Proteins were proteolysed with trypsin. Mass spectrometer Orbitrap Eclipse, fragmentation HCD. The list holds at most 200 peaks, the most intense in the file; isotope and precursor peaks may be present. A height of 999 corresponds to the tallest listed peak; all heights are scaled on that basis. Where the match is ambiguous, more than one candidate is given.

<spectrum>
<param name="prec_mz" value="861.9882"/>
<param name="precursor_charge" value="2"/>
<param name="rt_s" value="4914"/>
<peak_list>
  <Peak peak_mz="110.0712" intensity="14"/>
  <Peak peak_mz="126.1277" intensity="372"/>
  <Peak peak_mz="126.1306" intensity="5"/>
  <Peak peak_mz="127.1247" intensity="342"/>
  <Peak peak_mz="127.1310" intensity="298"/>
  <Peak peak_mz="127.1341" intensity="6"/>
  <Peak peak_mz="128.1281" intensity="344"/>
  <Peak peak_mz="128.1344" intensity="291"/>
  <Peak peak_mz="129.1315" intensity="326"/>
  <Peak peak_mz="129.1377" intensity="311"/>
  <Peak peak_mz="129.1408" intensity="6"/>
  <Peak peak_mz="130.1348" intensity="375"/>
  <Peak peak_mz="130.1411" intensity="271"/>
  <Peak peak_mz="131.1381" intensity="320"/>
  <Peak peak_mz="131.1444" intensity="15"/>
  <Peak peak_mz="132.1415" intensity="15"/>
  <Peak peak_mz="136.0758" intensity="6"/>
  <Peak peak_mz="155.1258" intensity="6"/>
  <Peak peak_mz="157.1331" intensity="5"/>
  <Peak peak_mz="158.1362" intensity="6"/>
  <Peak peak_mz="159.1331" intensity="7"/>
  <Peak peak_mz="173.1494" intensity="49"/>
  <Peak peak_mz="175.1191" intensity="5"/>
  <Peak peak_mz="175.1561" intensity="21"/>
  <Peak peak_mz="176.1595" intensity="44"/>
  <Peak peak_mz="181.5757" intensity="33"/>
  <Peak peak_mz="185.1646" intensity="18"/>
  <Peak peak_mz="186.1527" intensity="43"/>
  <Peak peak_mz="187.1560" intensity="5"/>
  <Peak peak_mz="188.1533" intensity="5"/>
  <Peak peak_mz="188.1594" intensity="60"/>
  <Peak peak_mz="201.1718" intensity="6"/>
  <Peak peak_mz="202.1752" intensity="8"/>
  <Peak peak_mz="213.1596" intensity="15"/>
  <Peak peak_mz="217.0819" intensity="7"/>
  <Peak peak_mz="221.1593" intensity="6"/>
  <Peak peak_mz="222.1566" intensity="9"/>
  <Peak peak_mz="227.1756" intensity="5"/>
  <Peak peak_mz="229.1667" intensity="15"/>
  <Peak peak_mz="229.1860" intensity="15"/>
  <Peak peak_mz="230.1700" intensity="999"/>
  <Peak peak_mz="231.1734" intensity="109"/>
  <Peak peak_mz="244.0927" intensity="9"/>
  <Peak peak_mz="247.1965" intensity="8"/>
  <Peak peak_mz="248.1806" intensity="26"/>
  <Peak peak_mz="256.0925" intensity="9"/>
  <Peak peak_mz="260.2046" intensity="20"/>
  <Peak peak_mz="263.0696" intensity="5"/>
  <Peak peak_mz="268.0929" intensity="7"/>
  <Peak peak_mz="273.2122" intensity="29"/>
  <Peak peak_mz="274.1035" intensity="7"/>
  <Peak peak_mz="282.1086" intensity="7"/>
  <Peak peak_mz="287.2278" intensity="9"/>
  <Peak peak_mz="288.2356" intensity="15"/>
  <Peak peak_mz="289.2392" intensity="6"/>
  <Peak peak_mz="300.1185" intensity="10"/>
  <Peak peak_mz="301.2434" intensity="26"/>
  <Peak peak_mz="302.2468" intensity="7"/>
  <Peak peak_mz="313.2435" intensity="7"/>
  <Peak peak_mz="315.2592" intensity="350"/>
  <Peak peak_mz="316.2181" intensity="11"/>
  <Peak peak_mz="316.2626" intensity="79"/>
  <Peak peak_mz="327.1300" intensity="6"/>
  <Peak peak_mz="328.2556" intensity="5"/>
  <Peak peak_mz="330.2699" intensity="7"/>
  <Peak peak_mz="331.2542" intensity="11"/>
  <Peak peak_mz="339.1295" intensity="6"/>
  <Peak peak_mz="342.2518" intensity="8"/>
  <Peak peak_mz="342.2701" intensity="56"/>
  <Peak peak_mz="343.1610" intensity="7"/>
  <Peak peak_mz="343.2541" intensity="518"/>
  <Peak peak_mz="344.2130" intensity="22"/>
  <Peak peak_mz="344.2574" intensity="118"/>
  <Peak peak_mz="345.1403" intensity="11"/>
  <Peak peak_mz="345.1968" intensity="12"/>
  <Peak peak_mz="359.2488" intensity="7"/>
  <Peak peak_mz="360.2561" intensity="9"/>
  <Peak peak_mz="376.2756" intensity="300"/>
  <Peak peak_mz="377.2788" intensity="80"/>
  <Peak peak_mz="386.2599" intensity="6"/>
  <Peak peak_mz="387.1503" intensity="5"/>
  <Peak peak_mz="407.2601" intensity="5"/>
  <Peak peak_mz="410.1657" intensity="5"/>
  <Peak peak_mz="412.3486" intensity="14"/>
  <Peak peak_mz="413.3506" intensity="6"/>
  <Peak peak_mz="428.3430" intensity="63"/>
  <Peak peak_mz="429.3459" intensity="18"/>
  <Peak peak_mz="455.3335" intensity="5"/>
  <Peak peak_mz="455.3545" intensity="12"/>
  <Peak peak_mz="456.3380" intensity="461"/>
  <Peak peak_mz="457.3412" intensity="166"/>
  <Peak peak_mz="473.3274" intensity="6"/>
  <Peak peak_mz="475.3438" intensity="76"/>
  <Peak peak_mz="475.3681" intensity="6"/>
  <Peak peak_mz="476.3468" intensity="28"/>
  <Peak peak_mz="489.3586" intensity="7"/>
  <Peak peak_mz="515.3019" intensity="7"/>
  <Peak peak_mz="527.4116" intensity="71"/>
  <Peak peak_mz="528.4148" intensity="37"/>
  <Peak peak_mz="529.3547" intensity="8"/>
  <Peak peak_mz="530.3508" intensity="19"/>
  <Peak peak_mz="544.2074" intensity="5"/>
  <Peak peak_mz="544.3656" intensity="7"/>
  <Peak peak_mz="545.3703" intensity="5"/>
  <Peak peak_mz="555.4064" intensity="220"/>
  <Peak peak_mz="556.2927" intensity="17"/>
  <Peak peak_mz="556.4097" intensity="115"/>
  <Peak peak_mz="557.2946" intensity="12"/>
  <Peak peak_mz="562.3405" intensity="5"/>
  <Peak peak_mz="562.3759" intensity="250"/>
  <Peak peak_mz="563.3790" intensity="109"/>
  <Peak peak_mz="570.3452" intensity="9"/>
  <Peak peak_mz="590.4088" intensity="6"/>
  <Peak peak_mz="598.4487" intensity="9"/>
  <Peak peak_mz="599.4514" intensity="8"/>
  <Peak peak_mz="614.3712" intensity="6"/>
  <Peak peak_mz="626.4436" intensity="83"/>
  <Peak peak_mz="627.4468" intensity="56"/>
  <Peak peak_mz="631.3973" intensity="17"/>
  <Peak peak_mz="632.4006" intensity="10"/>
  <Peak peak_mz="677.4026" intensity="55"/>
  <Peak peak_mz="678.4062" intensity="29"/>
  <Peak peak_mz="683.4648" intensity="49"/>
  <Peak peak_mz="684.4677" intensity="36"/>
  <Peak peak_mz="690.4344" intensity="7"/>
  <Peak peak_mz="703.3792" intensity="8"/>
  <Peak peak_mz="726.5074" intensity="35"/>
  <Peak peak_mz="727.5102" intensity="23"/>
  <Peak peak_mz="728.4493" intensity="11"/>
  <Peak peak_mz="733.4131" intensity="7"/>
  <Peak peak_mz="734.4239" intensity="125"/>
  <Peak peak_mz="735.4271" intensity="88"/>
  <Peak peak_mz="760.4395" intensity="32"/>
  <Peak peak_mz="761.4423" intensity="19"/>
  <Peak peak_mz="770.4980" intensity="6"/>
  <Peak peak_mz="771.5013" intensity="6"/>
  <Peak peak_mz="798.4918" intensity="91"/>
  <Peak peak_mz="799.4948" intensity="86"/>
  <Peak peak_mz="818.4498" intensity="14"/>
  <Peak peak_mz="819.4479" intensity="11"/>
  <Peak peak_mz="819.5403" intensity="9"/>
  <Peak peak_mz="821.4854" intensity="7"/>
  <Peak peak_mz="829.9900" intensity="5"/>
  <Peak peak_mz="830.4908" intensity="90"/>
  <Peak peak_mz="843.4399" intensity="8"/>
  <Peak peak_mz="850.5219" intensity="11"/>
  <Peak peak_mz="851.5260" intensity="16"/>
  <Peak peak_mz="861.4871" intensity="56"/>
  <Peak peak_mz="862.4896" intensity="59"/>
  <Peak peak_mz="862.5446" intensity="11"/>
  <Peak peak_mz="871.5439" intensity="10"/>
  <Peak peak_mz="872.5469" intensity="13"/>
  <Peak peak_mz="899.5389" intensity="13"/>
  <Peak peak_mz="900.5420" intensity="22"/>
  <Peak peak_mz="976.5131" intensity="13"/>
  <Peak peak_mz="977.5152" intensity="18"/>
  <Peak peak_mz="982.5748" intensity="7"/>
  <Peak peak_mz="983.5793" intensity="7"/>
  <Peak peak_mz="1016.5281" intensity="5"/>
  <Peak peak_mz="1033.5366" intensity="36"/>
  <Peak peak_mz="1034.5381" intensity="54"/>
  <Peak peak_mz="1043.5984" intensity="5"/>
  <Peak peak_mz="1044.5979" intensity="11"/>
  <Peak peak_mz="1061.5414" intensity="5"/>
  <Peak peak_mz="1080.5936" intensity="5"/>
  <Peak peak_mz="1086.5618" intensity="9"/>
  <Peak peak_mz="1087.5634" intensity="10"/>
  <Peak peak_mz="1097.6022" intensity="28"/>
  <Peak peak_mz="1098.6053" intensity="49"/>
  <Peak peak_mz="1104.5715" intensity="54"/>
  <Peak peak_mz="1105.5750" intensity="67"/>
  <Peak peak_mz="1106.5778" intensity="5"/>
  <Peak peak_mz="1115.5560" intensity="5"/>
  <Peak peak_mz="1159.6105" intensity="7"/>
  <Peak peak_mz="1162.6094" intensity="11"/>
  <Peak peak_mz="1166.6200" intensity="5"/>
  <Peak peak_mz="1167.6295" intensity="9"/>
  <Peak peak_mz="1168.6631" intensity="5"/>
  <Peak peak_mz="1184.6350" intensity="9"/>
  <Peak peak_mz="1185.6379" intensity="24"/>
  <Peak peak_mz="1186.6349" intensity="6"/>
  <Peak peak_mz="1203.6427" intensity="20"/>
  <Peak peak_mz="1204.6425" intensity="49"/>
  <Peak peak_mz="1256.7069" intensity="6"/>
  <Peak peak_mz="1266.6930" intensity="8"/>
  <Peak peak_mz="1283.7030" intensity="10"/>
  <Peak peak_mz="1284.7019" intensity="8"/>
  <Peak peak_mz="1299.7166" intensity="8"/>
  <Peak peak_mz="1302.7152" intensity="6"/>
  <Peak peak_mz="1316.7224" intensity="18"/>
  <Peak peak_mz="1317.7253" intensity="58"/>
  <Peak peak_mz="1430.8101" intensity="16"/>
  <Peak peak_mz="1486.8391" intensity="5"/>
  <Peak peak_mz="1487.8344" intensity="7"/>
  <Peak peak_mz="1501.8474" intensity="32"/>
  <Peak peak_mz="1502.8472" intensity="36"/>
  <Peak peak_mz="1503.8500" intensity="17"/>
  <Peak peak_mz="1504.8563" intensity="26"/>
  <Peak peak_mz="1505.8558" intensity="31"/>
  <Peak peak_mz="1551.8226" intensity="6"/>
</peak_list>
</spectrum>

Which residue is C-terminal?
It is lysine (K).

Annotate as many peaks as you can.
  376.28 y1 +K(tmt)
  475.34 y2 +V
  562.38 y3 +S
  677.40 y4 +D
  343.25 b1 +(tmt)-I
  456.34 b2 +L
  555.41 b3 +V
  626.44 b4 +A
  683.46 b5 +G
  798.49 b6 +D
  899.54 b7 +T
  359.25 y1-17
  544.37 y3-18
  760.44 y5-64
  861.49 y6-64
  976.51 y7-64
  1033.54 y8-64
  1104.57 y9-64
  1203.64 y10-64
  1316.72 y11-64
  982.57 b8-64
  1097.60 b9-64
  1184.64 b10-64
  1283.70 b11-64
  315.26 a1
  428.34 a2
  527.41 a3
  598.45 a4
  770.50 a6
  871.54 a7
  829.99 p-64^2
  185.16 int. LV-28
  213.16 int. LV
  217.08 int. DT
  244.09 int. AGD
  256.09 int. GDT-18
  263.07 int. M(ox)D
  274.10 int. GDT
  343.16 int. VAGD
  345.14 int. AGDT
  230.17 tag ion
  126.13 reporter ion
  126.13 reporter ion
  127.12 reporter ion
  127.13 reporter ion
  127.13 reporter ion
  128.13 reporter ion
  128.13 reporter ion
  129.13 reporter ion
  129.14 reporter ion
  129.14 reporter ion
  130.13 reporter ion
  130.14 reporter ion
  131.14 reporter ion
  131.14 reporter ion
  132.14 reporter ion 13C
  231.17 tag ion 13C
  316.26 a1 13C
  344.26 b1 13C
  377.28 y1 13C
  429.35 a2 13C
  457.34 b2 13C
  476.35 y2 13C
  528.41 a3 13C
  545.37 y3-18 13C
  556.41 b3 13C
  563.38 y3 13C
  627.45 b4 13C
  678.41 y4 13C
  684.47 b5 13C
  761.44 y5-64 13C
  799.49 b6 13C
  862.49 y6-64 13C
  983.58 b8-64 13C
  1105.58 y9-64 13C
  1106.58 y9-64 13C2
  1284.70 b11-64 13C

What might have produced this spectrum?
(tmt)-ILVAGDTM(ox)DSVK(tmt)
Posterior probability: 99%
Also possible: nothing close

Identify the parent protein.
AP-2 complex subunit alpha-2 (Ap2a2, P17427), residues 154 to 165.

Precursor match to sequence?
Expected m/z 861.9892; deviation -1.2 ppm.